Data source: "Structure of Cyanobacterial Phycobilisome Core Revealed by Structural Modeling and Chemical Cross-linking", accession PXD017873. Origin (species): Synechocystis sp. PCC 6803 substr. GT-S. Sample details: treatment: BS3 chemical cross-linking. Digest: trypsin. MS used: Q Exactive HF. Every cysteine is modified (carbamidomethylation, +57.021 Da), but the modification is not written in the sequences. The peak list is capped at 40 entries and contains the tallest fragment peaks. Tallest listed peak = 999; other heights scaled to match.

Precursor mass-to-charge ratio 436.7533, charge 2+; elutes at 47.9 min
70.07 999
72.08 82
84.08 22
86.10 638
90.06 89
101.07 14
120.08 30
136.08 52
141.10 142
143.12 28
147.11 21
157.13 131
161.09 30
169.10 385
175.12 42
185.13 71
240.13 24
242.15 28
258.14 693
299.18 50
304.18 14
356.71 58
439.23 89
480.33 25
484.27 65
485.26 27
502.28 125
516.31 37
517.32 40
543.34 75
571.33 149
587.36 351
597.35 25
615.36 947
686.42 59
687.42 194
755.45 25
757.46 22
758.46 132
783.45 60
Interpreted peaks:
m/z 70.07: P immonium
m/z 86.10: L/I immonium
m/z 90.06: y1
m/z 120.08: F immonium
m/z 141.10: int. PA-CO
m/z 161.09: y2
m/z 169.10: int. PA
m/z 240.13: y3-H2O
m/z 258.14: y3
m/z 299.18: b5-H2O++
m/z 304.18: b2
m/z 356.71: b6++
m/z 484.27: b4-H2O
m/z 502.28: b4
m/z 587.36: a5
m/z 597.35: b5-H2O
m/z 615.36: b5
m/z 783.45: b7
Candidate sequences:
1) RFPTLPAA - 98%
PTMs: none | Molecular formula: C41H65N11O10 | Calculated mass: 871.4916 Da | Protein's organism: Synechocystis sp. | Residues whose order the peaks leave open: R1-F2, P3-T4